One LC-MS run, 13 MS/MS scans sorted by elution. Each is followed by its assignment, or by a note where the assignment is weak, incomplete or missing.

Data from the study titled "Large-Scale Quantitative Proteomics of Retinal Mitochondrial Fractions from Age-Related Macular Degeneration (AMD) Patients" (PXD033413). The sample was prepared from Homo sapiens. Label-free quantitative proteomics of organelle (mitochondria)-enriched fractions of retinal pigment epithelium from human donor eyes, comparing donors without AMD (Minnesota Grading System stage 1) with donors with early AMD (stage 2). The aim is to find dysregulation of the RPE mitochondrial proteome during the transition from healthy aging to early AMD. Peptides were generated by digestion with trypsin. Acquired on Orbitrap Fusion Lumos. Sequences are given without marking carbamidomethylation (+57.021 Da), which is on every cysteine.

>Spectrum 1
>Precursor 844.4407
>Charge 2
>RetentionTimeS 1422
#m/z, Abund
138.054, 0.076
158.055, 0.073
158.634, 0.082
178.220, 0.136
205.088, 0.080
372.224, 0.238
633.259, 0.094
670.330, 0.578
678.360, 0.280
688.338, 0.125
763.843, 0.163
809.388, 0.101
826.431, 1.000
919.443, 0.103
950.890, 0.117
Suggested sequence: unidentified

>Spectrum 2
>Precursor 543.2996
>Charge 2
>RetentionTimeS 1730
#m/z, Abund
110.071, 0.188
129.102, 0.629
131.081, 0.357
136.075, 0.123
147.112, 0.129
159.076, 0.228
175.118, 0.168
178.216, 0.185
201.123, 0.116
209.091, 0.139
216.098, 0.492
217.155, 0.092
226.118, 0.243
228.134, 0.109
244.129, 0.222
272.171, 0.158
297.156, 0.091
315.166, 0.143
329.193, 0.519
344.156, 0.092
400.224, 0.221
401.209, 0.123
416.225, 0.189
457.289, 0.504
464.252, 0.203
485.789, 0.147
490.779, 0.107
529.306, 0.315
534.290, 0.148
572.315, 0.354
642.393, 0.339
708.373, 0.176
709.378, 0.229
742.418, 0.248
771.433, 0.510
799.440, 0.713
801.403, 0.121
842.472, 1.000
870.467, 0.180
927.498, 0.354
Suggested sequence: DKAELISGPR
Conf.: very high
Modifications: none; Matched intensity: 40%
Annotation:
| m/z | ion |
|---|---|
| 842.472 | y8 |
| 329.193 | y3 |
| 771.433 | y7 |
| 642.393 | y6 |
| 529.306 | y5 |
| 226.118 | b2-H2O |
| 244.129 | b2 |
| 416.225 | y4 |
| 175.118 | y1 |
| 272.171 | y2 |
| 534.290 | precursor-H2O 2+ |
| 485.789 | y9 2+ |
| 315.166 | b3 |
| 297.156 | b3-H2O |

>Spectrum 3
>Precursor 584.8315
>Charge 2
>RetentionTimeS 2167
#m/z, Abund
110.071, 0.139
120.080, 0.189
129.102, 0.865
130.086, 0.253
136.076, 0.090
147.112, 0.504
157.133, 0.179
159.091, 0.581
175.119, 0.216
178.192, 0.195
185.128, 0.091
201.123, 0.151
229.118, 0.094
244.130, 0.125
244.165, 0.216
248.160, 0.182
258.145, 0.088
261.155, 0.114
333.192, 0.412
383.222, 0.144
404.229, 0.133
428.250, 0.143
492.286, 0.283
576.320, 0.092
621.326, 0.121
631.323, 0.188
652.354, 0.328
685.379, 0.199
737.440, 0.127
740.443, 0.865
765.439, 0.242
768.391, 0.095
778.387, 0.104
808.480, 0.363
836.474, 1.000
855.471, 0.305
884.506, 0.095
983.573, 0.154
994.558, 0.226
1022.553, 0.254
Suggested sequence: RQPGAAALAWK
Conf.: very high
Modifications: none; Matched intensity: 55%
Annotation:
| m/z | ion |
|---|---|
| 836.474 | b9 |
| 129.102 | y1-H2O |
| 159.091 | Imm-W |
| 147.112 | y1 |
| 333.192 | y2 |
| 808.480 | a9 |
| 652.354 | b7 |
| 1022.553 | b10 |
| 130.086 | y1-NH3 |
| 765.439 | b8 |
| 994.558 | a10 |
| 383.222 | b8 2+ |
| 404.229 | y3 |
| 737.440 | a8 |
| 884.506 | y9 |
| 576.320 | precursor-NH3 2+ |

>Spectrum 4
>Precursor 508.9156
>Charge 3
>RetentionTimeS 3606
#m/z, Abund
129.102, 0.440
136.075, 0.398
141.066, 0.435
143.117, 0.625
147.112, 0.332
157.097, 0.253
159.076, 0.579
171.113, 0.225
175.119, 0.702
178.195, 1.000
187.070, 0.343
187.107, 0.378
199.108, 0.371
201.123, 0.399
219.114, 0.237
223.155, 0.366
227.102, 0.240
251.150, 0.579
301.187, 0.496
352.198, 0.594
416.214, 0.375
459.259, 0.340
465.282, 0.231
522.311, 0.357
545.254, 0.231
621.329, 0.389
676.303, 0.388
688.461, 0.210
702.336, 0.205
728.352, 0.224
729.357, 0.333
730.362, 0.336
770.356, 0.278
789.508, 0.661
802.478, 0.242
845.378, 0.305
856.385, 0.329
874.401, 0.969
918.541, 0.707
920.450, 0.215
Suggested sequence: no reliable match

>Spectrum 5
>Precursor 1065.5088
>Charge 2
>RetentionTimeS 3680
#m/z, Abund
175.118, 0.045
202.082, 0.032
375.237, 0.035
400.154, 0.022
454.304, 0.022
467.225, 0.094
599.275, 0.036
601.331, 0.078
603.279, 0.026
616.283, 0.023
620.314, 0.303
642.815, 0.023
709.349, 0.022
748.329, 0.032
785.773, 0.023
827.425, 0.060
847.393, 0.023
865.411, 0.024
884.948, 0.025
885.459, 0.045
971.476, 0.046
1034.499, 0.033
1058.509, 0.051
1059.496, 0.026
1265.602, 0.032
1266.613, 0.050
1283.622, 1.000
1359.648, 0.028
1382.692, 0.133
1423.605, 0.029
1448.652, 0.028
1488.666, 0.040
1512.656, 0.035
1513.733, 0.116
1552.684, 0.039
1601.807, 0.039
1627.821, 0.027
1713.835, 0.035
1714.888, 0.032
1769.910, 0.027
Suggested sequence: NSSQSLMVPQSGSPEPESIR
Conf.: very high
Modifications: none; Matched intensity: 63%
Annotation:
| m/z | ion |
|---|---|
| 1283.622 | y12 |
| 1382.692 | y13 |
| 1513.733 | y14 |
| 601.331 | y5 |
| 827.425 | y7 |
| 1058.509 | y10 |
| 971.476 | y9 |
| 175.118 | y1 |
| 599.275 | b6-H2O |
| 1512.656 | b15-NH3 |
| 375.237 | y3 |
| 1713.835 | y16 |
| 202.082 | b2 |
| 748.329 | b7 |
| 1265.602 | y12-H2O |
| 847.393 | b8 |

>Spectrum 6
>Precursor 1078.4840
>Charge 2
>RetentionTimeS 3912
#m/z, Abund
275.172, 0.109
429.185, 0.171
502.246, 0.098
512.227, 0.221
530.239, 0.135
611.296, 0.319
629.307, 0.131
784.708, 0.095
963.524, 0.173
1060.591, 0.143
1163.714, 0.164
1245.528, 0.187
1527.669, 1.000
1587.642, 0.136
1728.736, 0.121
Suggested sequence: unidentified

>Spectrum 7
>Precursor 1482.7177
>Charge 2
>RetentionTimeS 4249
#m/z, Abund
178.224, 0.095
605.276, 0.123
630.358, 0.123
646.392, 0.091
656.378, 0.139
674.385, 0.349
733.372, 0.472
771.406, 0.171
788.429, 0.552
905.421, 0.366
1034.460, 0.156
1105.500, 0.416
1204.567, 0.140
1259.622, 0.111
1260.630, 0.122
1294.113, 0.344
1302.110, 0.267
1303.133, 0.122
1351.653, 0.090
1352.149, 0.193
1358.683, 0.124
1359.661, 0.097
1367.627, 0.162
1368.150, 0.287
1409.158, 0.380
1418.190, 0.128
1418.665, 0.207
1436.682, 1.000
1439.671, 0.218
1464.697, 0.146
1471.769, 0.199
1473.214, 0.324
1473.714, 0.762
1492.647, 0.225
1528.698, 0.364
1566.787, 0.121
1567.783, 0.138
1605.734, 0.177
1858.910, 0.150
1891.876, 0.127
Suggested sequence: not identified
Seems to contain ions of: KTFPTVNPSTGEVICQVAEGDKEDVDK (2+), giving y5 605.276, b6 674.385, y6 733.372, b7 788.429, y8 905.421, y9 1034.460, y10 1105.500, y11 1204.567, b12 1259.622, y14 1605.734

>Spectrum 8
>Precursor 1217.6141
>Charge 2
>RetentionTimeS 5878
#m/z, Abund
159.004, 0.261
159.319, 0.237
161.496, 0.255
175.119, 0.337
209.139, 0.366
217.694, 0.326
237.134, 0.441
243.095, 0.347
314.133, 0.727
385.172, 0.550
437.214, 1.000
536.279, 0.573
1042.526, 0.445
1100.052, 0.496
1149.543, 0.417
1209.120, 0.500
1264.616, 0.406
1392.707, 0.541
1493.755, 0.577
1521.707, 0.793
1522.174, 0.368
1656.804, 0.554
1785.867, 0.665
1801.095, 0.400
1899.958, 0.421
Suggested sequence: HVAEVLEYTKDEQLESLFQR
Conf.: high
Modifications: none; Matched intensity: 49%
Annotation:
| m/z | ion |
|---|---|
| 437.214 | b4 |
| 1785.867 | y14 |
| 1493.755 | y12 |
| 536.279 | b5 |
| 1656.804 | y13 |
| 1392.707 | y11 |
| 1042.526 | b9 |
| 237.134 | b2 |
| 1264.616 | y10 |
| 209.139 | a2 |
| 175.119 | y1 |

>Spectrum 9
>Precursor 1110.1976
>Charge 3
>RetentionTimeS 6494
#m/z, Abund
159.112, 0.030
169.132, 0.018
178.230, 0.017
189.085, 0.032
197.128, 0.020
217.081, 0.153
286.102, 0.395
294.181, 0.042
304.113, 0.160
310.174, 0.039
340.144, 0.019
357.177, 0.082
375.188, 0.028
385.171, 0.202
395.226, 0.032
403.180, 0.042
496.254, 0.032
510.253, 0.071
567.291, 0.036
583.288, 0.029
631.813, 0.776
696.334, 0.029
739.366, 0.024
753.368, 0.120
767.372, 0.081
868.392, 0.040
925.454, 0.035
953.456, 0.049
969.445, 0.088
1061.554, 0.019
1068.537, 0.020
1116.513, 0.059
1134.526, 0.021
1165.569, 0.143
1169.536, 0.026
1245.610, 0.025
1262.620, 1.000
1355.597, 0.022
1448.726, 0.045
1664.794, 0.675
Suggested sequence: unknown

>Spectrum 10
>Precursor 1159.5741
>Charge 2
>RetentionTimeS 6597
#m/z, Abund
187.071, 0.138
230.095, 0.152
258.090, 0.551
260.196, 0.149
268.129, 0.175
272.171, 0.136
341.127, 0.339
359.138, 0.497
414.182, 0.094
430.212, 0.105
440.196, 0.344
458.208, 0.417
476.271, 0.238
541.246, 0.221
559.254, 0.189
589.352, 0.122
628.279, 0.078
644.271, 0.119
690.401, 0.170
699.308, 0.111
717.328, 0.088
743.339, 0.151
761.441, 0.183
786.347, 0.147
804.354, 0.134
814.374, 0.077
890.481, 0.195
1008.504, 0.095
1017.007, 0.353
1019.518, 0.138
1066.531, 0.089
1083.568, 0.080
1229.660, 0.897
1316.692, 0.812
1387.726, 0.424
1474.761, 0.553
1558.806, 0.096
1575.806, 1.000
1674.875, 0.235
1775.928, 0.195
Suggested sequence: GEVPCTVTSASPLEEATLSELK
Conf.: very high
Modifications: only the fixed ones; Matched intensity: 82%
Annotation:
| m/z | ion |
|---|---|
| 1575.806 | y15 |
| 1229.660 | y11 |
| 1316.692 | y12 |
| 1474.761 | y14 |
| 258.090 | internal PC |
| 359.138 | internal PCT |
| 1387.726 | y13 |
| 458.208 | internal VPCT |
| 1017.007 | y19 2+ |
| 341.127 | internal PCT-H2O |
| 476.271 | y4 |
| 1674.875 | y16 |
| 890.481 | y8 |
| 1775.928 | y17 |
| 559.254 | internal PCTVT |
| 761.441 | y7 |
| 268.129 | b3-H2O |
| 690.401 | y6 |
| 230.095 | internal PC-CO |
| 743.339 | b7 |
| 260.196 | y2 |
| 1019.518 | y9 |
| 187.071 | b2 |
| 589.352 | y5 |
| 644.271 | b6 |
| 1066.531 | y20 2+ |

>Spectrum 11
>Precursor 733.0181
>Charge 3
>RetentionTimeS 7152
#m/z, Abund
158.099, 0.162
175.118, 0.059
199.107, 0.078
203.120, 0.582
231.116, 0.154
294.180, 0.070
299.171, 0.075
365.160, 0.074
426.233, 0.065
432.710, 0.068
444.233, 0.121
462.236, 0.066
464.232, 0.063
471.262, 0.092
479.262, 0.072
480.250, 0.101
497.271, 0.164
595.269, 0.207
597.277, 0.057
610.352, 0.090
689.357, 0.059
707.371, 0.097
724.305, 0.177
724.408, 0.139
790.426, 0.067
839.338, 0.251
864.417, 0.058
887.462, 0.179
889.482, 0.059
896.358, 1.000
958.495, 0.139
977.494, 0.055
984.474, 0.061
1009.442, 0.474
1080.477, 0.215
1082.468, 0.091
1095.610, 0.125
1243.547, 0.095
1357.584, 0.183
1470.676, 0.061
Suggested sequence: no peptide assigned

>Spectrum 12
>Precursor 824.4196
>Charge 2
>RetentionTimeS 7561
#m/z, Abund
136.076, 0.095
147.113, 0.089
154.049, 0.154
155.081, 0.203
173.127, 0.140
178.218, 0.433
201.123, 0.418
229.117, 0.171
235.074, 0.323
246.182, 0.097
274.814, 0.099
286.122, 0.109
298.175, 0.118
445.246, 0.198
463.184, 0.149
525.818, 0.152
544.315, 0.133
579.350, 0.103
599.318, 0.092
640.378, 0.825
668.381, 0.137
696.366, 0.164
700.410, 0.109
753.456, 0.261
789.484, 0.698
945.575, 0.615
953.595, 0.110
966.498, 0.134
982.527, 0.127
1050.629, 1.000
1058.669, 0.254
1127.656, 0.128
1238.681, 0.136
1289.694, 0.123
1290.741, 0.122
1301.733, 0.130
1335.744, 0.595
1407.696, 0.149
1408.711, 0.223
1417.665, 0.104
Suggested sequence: unknown
Seems to contain ions of: TVIPGMPTVIPPGLTR (2+), giving b2 201.123, b6 599.318, y6 640.378, y7 753.456, y10 1050.629, y13 1335.744

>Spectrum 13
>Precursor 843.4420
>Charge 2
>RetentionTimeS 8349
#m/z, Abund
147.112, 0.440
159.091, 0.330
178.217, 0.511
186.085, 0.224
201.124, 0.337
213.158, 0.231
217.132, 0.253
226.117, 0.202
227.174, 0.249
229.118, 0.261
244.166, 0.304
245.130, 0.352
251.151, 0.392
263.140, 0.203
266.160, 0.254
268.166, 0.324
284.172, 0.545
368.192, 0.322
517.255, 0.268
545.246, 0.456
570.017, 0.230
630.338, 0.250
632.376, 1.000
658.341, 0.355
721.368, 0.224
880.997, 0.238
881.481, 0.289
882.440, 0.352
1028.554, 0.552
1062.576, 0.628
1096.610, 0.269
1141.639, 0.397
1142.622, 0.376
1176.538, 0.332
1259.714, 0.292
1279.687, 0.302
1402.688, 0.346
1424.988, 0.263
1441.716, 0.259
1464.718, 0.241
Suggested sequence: unassigned